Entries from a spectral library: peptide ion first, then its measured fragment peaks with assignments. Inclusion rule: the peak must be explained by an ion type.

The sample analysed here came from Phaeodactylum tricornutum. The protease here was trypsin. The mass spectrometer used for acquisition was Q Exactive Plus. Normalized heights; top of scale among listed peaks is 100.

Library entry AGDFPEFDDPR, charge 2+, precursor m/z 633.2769
88.040	3	immonium D
101.071	9	a2
102.055	6	immonium E
120.081	55	immonium F
129.066	10	b2
158.091	4	y1-NH3
175.118	22	y1
185.091	3	int DP-CO
199.107	5	int PE-CO
213.085	3	int DP
216.097	3	a3
227.102	9	int PE
235.107	7	int DF-CO
244.092	34	b3
255.144	5	y2-NH3
263.102	3	int DF
272.171	100	y2
604.221	9	int PEFDD
649.289	3	y5
875.379	12	y7
Probability correct: 99%

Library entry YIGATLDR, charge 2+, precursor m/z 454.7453
74.060	4	immonium T
86.097	75	immonium L/I
88.039	1	immonium D
112.087	3	immonium R-NH3
136.075	100	immonium Y
143.117	2	int IG-CO
158.092	3	y1-NH3
171.112	2	int IG
175.118	28	y1
187.143	3	int TL-CO
197.127	2	int TL-H2O
212.102	3	int GAT-H2O
215.138	1	int TL
230.112	5	int GAT
249.158	64	a2
273.117	4	y2-NH3
277.153	5	b2
290.143	2	y2
330.165	1	int TLD
334.175	2	b3
386.201	2	y3-NH3
403.228	2	y3
487.245	1	y4-NH3
504.275	4	y4
575.312	3	y5
614.322	3	y6-H2O
615.306	3	y6-NH3
632.332	66	y6
745.415	5	y7
Probability correct: 99%

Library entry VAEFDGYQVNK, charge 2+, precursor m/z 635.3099
88.040	4	immonium D
101.071	11	immonium Q
102.055	18	immonium E
120.081	23	immonium F
129.102	28	y1-H2O
130.086	7	y1-NH3
136.075	19	immonium Y
143.118	85	a2
147.112	15	y1
171.112	100	b2
173.092	13	int AE-CO
201.086	24	int AE
228.134	4	int QV
244.128	8	y2-NH3
261.155	35	y2
263.102	4	int FD
282.143	7	b3-H2O
292.128	6	int YQ
300.152	24	b3
320.124	5	int FDG
336.118	8	int DGY
349.149	12	int GYQ
360.223	22	y3
464.176	9	int DGYQ
470.270	5	y4-H2O
471.254	11	y4-NH3
488.281	15	y4
651.345	8	y5
708.365	33	y6
823.391	31	y7
970.468	30	y8
1081.494	6	y9-H2O
1099.502	17	y9
1170.539	10	y10
Probability correct: 99%